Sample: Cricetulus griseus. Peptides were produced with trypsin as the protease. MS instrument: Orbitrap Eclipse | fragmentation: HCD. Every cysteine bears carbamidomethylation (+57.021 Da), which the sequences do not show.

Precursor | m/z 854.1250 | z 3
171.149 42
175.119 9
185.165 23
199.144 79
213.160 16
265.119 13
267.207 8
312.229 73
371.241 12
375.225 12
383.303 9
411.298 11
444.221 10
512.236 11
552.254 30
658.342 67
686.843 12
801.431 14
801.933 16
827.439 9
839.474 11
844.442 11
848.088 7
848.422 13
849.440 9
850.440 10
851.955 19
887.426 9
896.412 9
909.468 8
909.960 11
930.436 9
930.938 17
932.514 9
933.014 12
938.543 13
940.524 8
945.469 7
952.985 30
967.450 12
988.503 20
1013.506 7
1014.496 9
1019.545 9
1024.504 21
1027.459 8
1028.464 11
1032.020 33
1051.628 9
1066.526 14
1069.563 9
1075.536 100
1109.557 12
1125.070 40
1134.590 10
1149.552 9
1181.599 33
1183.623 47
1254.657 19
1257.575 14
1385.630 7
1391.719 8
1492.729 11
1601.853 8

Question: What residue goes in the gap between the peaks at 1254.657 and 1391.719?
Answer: gap=137.062; residue=histidine (H); residue mass=137.059

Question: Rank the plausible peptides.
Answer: VVLVSSASDTPLHAPEISVPADLDK (99%)

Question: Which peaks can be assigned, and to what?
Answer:
171.149 → a(2)
185.165 → internal VL-CO
199.144 → b(2)
213.160 → internal VL
312.229 → b(3)
375.225 → y(3)
383.303 → a(4)
411.298 → b(4)
512.236 → internal PADLD
658.342 → y(6)
801.431 → y(15)++
801.933 → y(15)++ M+1
844.442 → y(8)
851.955 → y(16)++
909.468 → y(17)++
952.985 → y(18)++
988.503 → y(19)++
1032.020 → y(20)++
1066.526 → y(21)-H2O++
1075.536 → y(21)++
1125.070 → y(22)++
1183.623 → y(11)
1254.657 → y(12)
1391.719 → y(13)
1601.853 → y(15)

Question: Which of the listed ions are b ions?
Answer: b2, b3 and b4.